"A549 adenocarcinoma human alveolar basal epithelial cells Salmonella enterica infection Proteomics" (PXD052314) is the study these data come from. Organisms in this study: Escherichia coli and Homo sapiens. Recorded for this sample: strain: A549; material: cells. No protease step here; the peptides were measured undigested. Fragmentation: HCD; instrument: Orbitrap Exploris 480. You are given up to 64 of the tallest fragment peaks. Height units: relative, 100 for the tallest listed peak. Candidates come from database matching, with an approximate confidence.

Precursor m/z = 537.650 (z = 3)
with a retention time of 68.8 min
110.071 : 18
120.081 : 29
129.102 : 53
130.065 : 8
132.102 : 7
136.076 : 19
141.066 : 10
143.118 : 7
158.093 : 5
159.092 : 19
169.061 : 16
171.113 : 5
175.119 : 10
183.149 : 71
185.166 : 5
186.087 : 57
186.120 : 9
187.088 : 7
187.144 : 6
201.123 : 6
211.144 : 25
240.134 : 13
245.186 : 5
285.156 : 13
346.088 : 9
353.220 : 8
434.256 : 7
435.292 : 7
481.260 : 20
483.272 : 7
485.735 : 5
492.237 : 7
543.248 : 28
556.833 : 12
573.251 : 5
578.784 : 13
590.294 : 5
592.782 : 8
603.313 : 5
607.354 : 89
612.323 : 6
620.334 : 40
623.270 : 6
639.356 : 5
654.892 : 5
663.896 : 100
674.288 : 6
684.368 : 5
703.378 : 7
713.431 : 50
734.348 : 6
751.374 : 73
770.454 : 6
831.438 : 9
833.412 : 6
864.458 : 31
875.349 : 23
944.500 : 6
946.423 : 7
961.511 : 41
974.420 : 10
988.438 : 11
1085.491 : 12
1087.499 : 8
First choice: ANVLTNELRLIAQR
Match confidence: firm, 99%
Not ruled out: nothing close
Modified residues: none
Theoretical neutral mass: 1609.9264 Da
Explained intensity: 33%
Bonds covered: 8 of 13
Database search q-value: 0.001
Observed mass: 1609.928 Da
Fragment ions: 158.093 is a2, 169.061 is b2-NH3, 175.119 is y1, 186.087 is b2, 285.156 is b3, 435.292 is y7^2+, 556.833 is y9^2+, 607.354 is y10^2+, 654.892 is b12^2+, 663.896 is y11^2+, 713.431 is y12^2+, 770.454 is y13^2+
Probably mixed in: PLGGWTKDDDVPLMWRMK [z=4] - 211.144 is b2, 434.256 is y3, 620.334 is y4, 751.374 is y5, 864.458 is y6, 961.511 is y7, 1085.491 is b10